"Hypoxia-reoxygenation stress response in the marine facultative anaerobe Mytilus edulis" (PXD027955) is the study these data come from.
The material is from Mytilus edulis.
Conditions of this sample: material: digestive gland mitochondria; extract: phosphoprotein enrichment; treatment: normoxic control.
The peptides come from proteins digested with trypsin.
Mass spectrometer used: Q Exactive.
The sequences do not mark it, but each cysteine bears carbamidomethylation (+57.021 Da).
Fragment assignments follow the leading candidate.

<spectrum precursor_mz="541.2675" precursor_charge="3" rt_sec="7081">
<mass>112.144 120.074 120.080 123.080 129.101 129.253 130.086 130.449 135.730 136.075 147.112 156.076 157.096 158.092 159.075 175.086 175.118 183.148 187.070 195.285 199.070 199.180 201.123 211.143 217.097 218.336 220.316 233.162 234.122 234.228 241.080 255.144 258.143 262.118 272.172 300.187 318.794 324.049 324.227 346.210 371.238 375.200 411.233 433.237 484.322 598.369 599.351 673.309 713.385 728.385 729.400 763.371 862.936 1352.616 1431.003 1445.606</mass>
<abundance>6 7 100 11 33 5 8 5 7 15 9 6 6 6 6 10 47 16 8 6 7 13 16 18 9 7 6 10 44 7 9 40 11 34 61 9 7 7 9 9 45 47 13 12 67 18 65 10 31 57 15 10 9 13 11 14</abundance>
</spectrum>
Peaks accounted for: y1 (175.118) | y2 (272.172) | y3 (371.238) | y4 (484.322) | y5 (599.351) | y6 (728.385) | b2 (262.118) | b3 (375.200) | y1-NH3 (158.092) | y2-NH3 (255.144) | a2 (234.122) | imm. F (120.080)
Possible identities: {"NFLFNEEEDLVPR": "99%"}
Formula: C73H108N18O24
Calculated monoisotopic mass: 1620.7784 Da
Error: +1.4 ppm
Explained intensity: 56%
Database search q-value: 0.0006
Protein match: sphinganine-1-phosphate aldolase (MEDL_7266, A0A8S3QE47)
Protein's organism: Mytilus edulis
Residues whose order the peaks leave open: N1-F2, F4-E7